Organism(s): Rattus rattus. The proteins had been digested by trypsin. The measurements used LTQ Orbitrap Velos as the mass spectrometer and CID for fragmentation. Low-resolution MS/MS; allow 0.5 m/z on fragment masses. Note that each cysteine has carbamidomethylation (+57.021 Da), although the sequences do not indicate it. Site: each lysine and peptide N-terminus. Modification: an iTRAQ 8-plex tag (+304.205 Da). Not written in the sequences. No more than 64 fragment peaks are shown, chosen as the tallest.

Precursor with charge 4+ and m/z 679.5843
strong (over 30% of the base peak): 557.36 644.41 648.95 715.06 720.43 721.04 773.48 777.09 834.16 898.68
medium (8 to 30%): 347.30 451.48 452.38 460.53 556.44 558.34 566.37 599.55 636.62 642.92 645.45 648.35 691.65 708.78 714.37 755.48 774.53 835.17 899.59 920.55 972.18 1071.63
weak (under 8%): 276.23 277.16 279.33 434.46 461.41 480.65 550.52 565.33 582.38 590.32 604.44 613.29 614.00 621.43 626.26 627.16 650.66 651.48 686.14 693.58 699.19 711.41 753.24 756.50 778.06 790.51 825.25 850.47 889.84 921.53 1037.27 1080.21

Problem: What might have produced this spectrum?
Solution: ESTVEHTHVDINEM[Oxidation]ESPLATR [almost certain, 99%]

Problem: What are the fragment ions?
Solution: 557.36: y5, 834.16: b12++, 720.43: b10++, 644.41: y6, 773.48: y7, 898.68: b13++, 777.09: b11++, 599.55: b13+++, 558.34: y5 13C, 691.65: b15+++, 648.35: b14+++, 774.53: y7 13C, 556.44: b12+++, 645.45: y6 13C, 755.48: y7-H2O, 920.55: y8, 347.30: y3, 972.18: b14++, 711.41: b10-H2O++, 1080.21: b16++, 276.23: y2, 279.33: y5++, 850.47: b5, 921.53: y8 13C, 582.38: y10++

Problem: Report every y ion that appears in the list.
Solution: y2, y3, y5, y6, y7, y8 and y10.

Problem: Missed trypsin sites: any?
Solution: No missed sites.

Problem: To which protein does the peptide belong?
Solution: Cytosolic purine 5'-nucleotidase (Nt5c2, D3ZMY7, Rattus norvegicus), residues 487 to 507.

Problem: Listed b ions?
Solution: b5, b10, b11, b12, b13, b14, b15 and b16.